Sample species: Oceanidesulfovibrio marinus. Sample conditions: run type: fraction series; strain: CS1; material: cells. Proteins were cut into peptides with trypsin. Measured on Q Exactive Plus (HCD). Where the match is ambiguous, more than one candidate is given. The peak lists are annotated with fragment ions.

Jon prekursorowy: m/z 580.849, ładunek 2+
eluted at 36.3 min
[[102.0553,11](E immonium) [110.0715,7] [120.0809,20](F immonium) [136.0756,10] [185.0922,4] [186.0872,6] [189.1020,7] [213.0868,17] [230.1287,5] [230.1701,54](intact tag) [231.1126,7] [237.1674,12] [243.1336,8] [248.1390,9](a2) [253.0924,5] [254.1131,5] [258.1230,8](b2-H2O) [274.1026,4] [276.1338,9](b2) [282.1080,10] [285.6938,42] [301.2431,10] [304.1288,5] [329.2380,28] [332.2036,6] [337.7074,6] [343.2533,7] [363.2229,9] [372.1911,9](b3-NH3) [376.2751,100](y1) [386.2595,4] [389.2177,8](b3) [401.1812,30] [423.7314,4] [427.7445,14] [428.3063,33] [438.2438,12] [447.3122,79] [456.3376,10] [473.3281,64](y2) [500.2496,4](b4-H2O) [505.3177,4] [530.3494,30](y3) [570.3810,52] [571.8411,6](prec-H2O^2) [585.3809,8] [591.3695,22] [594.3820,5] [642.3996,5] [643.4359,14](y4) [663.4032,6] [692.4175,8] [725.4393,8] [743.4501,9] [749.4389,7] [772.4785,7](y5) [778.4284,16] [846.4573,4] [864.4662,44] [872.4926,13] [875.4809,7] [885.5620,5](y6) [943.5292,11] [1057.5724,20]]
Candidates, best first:
1) QFLELGPK(tmt) | 99%
Mods: a TMT 6/10/11-plex tag on K8; Formula: C52[13C]4H90N11[15N]O14; Theoretical neutral mass: 1159.6804 Da; Matched intensity: 35%; Backbone bonds with an ion: 6 of 7; Order taken from the database: Q1-F2